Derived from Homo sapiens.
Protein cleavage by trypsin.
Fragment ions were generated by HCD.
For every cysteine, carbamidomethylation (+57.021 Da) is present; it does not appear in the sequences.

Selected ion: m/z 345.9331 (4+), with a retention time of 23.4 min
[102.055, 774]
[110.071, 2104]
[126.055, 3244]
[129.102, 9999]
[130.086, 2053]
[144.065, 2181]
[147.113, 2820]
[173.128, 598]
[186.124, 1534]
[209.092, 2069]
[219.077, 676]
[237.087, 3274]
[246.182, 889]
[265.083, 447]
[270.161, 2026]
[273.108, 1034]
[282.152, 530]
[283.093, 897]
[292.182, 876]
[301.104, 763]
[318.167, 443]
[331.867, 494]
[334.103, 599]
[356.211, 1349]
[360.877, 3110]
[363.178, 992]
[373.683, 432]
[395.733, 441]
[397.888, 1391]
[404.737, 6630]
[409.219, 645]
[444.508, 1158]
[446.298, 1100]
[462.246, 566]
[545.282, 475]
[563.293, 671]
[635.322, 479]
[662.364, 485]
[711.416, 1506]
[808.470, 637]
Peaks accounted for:
ion	m/z
y1	147.113
y2	246.182
y4	446.298
y5²⁺	292.182
y7	711.416
y7²⁺	356.211
y8	808.470
y8²⁺	404.737
y8³⁺	270.161
y10³⁺	331.867
y11³⁺	360.877
b2	301.104
y1-H2O	129.102
y1-NH3	130.086
y8-H2O²⁺	395.733
b2-H2O	283.093
a1	144.065
a2	273.108
internal GK	186.124
internal PGAH	363.178
internal AHVT	409.219
internal PGAHV	462.246
internal PGAHVT	563.293
immonium E	102.055
immonium H	110.071
Putative peptide: [+42.0106]-EESGKPGAHVTVK (secure)
PTMs: acetylation on the N-terminus
Share of listed intensity explained: 74%
Bonds covered: 8 of 12
Protein match: Heterogeneous nuclear ribonucleoproteins A2/B1 (HNRNPA2B1, P22626)
Protein positions: 100-112
Neutral mass: 1379.703 Da